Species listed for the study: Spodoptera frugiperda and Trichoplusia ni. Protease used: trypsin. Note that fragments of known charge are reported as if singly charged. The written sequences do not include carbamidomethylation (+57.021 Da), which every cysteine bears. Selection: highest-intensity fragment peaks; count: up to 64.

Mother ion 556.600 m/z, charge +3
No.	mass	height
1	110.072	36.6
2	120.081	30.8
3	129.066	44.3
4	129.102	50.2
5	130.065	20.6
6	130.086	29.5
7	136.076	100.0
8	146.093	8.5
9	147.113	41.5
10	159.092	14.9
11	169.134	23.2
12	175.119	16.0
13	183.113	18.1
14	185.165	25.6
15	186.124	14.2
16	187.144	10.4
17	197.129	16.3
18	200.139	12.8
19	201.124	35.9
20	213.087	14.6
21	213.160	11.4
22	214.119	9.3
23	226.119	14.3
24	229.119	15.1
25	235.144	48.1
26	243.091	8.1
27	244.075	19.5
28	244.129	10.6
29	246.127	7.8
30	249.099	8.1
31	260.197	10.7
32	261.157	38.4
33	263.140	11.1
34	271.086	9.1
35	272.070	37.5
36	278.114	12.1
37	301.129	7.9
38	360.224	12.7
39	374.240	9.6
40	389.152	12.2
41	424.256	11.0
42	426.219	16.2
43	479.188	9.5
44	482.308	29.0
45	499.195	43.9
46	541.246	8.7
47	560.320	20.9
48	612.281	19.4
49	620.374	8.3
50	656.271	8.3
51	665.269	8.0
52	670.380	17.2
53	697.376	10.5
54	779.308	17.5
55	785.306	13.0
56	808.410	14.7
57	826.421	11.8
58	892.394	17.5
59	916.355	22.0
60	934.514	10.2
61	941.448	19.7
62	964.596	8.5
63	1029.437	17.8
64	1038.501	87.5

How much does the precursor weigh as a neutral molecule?
1666.778 Da, which is the difference m/z − 1.00728 multiplied by 3.

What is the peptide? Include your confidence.
1. QCLDIPDEHWNIK - near certain, 99%

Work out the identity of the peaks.
y8 (1038.50), y1-H2O (129.10), b4-H2O (499.20), y1 (147.11), b2-NH3 (272.07), imm. H (110.07), y1-NH3 (130.09), y4 (560.32), y7 (941.45), b5-H2O (612.28), int(PDEHWN) (779.31), imm. W (159.09), y6-H2O (808.41), int(CLD) (389.15), y6 (826.42), y2 (260.20), y5 (697.38), y3 (374.24), int(PDEH) (479.19), b2-H2O (271.09), int(PDEHW) (665.27)

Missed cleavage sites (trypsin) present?
Zero.